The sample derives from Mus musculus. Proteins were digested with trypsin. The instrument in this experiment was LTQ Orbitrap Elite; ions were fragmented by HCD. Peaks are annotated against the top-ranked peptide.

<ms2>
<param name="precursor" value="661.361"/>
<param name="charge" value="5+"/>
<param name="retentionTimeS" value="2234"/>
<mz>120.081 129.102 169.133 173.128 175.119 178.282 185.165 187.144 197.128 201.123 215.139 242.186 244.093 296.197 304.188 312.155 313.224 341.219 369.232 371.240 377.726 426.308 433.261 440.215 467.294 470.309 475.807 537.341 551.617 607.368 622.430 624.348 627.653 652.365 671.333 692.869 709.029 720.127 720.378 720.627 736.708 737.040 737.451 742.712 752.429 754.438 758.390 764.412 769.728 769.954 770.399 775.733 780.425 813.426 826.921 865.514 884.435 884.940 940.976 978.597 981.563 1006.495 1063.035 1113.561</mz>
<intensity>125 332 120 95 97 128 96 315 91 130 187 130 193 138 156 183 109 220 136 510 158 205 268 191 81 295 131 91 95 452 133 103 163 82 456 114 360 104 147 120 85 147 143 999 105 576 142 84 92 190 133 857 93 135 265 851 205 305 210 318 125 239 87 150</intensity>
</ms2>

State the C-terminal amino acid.
Arginine, R.

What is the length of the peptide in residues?
Peptide length = 29 residues.

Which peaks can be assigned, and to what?
175.119 is y1; 371.240 is y3; 470.309 is y4; 607.368 is y5; 304.188 is y5^2; 754.438 is y6; 377.726 is y6^2; 981.563 is y8; 692.869 is y12^2; 758.390 is y13^2; 826.921 is y14^2; 551.617 is y14^3; 884.435 is y15^2; 940.976 is y16^2; 627.653 is y16^3; 1006.495 is y17^2; 671.333 is y17^3; 1063.035 is y18^2; 709.029 is y18^3; 1113.561 is y19^2; 742.712 is y19^3; 775.733 is y20^3; 813.426 is y21^3; 242.186 is b2; 426.308 is b4; 622.430 is b6; 737.451 is b7; 369.232 is b7^2; 865.514 is b8; 433.261 is b8^2; 978.597 is b9; 169.133 is b3-18^2; 173.128 is int. VT-28; 187.144 is int. TL-28; 197.128 is int. PV; 201.123 is int. VT; 215.139 is int. TL; 244.093 is int. DQ; 296.197 is int. VPV; 312.155 is int. PVD; 313.224 is int. KIA; 341.219 is int. QIV; 440.215 is int. PVDQ; 652.365 is int. PVDQIV; 120.081 is Imm-F; 884.940 is y15^2 iso1

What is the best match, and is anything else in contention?
IKIAPVDQIVTLMLDHMTNTSNIFHVPVR
Est. probability: 98%

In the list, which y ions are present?
y1, y3, y4, y5, y6, y8, y12, y13, y14, y15, y16, y17, y18, y19, y20 and y21.

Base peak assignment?
What appears at m/z 742.712 is y19^3, namely the last 19 residues (TLMLDHMTNTSNIFHVPVR), charge 3+.

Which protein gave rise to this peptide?
Triokinase/FMN cyclase (Tkfc, Q8VC30), residues 229 to 257.

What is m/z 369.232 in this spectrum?
The peak at m/z 369.232 belongs to b7^2, i.e. the first 7 residues (IKIAPVD), charge 2+.